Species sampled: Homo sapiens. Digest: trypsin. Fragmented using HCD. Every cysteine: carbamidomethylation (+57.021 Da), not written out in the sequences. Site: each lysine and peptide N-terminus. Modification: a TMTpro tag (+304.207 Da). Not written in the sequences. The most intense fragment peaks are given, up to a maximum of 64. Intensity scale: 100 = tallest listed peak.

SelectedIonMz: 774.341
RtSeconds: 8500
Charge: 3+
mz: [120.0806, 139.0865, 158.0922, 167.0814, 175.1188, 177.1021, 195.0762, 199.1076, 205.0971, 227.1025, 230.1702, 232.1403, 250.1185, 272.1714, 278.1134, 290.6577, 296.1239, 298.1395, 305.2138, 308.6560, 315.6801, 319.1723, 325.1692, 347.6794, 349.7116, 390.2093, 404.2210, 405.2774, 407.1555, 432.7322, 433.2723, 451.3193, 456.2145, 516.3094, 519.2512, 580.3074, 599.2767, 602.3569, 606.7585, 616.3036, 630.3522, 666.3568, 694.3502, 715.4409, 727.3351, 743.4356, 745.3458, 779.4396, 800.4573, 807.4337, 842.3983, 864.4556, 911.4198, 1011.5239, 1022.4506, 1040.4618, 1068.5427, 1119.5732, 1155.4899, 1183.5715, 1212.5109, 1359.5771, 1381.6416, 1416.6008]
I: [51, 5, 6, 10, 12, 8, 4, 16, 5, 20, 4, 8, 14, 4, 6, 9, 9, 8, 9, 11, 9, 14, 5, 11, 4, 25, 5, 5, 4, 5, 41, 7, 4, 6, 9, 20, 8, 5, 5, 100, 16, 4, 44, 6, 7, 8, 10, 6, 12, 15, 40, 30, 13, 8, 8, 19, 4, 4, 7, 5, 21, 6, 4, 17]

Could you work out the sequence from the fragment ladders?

The precursor at m/z 774.341, charge 3+, has a neutral mass of 2320.001 Da.

y ions in order from the C-terminus, measured from water plus a proton (19.018):
y1 175.1188: +156.1010 = R
y2 232.1403: +57.0215 = G
y3 319.1723: +87.0320 = S
y4 390.2093: +71.0370 = A
y5 519.2512: +129.0419 = E
y6 616.3036: +97.0524 = P
y7 745.3458: +129.0422 = E
y8 842.3983: +97.0525 = P
Step from the final y ion to the whole peptide (MH+): 1478.61 = a gap that this step does not resolve

Reading the b ions from the N-terminus, with a proton (1.007) as the start:
b1 433.2723: +432.2650 = Q with the terminal +304.21
b2 580.3074: +147.0351 = M(+15.99)
b3 694.3502: +114.0428 = N
b4 807.4337: +113.0835 = L/I
b5 864.4556: +57.0219 = G
b6 1011.5239: +147.0683 = F
b7 1068.5427: +57.0188 = G
b8 1183.5715: +115.0288 = D

The complement of y 842.3983 lies 296.05 from b 1183.5715: a gap that this step does not resolve

That gives QM[+15.9949]NLGFGD<gap 296.05>PEPEASGR; these steps do not settle the rest. I and L are not distinguished.

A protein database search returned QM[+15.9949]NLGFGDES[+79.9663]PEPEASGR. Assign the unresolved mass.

ES[+79.9663] accounts for the 296.05 gap (calc. 296.041).
Whole peptide: calculated 2320.000 Da, measured 2320.001.

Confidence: high, 99%
Labelled peaks: y6+ (616.3036); imm F (120.0806); b3+ (694.3502); b1+ (433.2723); y8+ (842.3983); b5+ (864.4556); y4+ (390.2093); y12-H3PO4+ (1212.5109); b2+ (580.3074); int. PE (227.1025); y10-H3PO4+ (1040.4618); y14-H3PO4+ (1416.6008); b3-CH4SO+ (630.3522); int. PE-CO (199.1076); b4+ (807.4337); y3+ (319.1723); y9-H3PO4+ (911.4198); b5-CH4SO+ (800.4573); y1+ (175.1188); y6++ (308.6560); y7+ (745.3458); whole tag (305.2138); y5+ (519.2512); int. PEA (298.1395); int. GF-CO (177.1021); b4-CH4SO+ (743.4356); b6+ (1011.5239); y2+ (232.1403); y6-NH3+ (599.2767); y7-H2O+ (727.3351); y11-H3PO4+ (1155.4899); a4+ (779.4396); b2-CH4SO+ (516.3094); y1-NH3+ (158.0922); y13-H3PO4+ (1359.5771); b8+ (1183.5715); a1+ (405.2774); y12-H3PO4++ (606.7585); int. GF (205.0971); y9-H3PO4++ (456.2145); a3+ (666.3568); b7+ (1068.5427); b8-CH4SO+ (1119.5732); b10-H3PO4+ (1381.6416)